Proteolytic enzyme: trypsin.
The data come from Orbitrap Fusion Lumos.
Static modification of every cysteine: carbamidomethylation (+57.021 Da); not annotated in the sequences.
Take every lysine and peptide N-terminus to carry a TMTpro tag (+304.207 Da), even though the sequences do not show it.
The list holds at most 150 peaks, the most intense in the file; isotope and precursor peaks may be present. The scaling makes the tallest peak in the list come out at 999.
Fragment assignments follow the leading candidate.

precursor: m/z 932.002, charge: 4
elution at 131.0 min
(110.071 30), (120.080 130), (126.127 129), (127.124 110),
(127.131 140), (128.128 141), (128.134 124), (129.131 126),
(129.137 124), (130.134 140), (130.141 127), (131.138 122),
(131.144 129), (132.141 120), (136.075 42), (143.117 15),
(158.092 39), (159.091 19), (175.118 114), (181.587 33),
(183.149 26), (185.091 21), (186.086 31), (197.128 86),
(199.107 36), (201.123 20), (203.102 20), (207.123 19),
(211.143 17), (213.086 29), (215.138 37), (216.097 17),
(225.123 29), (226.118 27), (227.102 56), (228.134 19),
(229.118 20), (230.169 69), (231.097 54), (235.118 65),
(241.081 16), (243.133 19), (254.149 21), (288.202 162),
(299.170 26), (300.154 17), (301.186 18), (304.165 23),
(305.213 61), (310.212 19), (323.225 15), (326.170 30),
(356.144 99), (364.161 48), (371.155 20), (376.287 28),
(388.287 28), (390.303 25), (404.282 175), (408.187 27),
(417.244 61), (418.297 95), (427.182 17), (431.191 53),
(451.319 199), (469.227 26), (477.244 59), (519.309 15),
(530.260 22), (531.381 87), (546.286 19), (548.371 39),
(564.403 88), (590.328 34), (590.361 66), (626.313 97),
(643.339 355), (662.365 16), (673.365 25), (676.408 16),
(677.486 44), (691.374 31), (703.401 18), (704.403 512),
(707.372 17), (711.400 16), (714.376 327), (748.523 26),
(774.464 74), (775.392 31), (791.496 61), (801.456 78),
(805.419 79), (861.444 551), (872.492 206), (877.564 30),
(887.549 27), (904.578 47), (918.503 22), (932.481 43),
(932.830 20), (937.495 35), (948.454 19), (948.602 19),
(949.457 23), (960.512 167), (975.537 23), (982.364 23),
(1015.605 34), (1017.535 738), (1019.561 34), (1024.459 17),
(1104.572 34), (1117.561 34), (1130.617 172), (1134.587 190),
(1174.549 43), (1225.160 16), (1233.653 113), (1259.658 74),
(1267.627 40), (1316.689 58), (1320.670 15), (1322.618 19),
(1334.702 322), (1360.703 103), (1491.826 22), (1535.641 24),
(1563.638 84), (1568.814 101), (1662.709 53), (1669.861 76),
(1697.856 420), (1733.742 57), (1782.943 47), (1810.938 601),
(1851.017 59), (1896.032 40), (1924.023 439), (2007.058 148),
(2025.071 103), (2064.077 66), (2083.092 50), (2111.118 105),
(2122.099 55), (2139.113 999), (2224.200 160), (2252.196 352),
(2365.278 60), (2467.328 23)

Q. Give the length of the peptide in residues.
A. Number of residues: 31.

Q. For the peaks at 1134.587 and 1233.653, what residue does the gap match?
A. The step is 99.066; valine (V) has residue mass 99.068 and matches it.

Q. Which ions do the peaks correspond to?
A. 175.118 y1 +R | 288.202 y2 +L | 417.244 y3 +E | 546.286 y4 +E | 643.339 y5 +P | 714.376 y6 +A | 861.444 y7 +F | 960.512 y8 +V | 1017.535 y9 +G | 1130.617 y10 +L | 1259.658 y11 +E | 1360.703 y12 +T | 404.282 b1 +V | 590.361 b2 +W | 704.403 b3 +N | 801.456 b4 +P | 872.492 b5 +A | 1019.561 b6 +F | 1134.587 b7 +D | 1233.653 b8 +V | 1334.702 b9 +T | 1568.814 b11 +PH | 1697.856 b12 +E | 1810.938 b13 +L | 1924.023 b14 +I | 2025.071 b15 +T | 2139.113 b17 +GG | 2252.196 b18 +I | 2365.278 b19 +I | 158.092 y1-NH3 | 626.313 y5-NH3 | 1117.561 b7-NH3 | 1316.689 b9-H2O | 2007.058 b15-H2O | 2064.077 b16-H2O | 2122.099 b17-NH3 | 1225.160 b20-NH3++ | 376.287 a1 | 676.408 a3 | 1669.861 a12 | 1782.943 a13 | 1896.032 a14 | 2111.118 a17 | 2224.200 a18 | 197.128 internal IT-H2O | 199.107 internal TP | 201.123 internal VT | 203.102 internal TE-CO | 207.123 internal PH-CO | 213.086 internal TE-H2O | 215.138 internal IT | 216.097 internal TGG | 225.123 internal EL-H2O | 227.102 internal PE | 228.134 internal GGI | 231.097 internal TE | 235.118 internal PH | 243.133 internal EL | 300.154 internal ELG | 304.165 internal GVF | 356.144 internal PEE | 364.161 internal PHE | 427.182 internal APEE | 431.191 internal PAFD | 469.227 internal PEEL | 477.244 internal PHEL | 530.260 internal PAFDV | 590.328 internal PHELI | 691.374 internal PHELIT | 110.071 imm H | 120.080 imm F | 159.091 imm W | 305.213 cleaved tag | 126.127 reporter ion | 127.124 reporter ion | 127.131 reporter ion | 128.128 reporter ion | 128.134 reporter ion | 129.131 reporter ion | 129.137 reporter ion | 130.134 reporter ion | 130.141 reporter ion | 131.138 reporter ion | 131.144 reporter ion | 132.141 reporter ion

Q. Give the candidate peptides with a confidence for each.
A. VWNPAFDVTPHELITGGIITELGVFAPEELR (high, 99%)

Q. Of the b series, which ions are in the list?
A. b1, b2, b3, b4, b5, b6, b7, b8, b9, b11, b12, b13, b14, b15, b17, b18 and b19.

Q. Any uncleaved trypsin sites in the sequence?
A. Zero.

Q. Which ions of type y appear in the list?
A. y1, y2, y3, y4, y5, y6, y7, y8, y9, y10, y11 and y12.

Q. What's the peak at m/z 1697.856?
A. You are looking at b12 at m/z 1697.856, which corresponds to the first 12 residues (VWNPAFDVTPHE), charge 1+.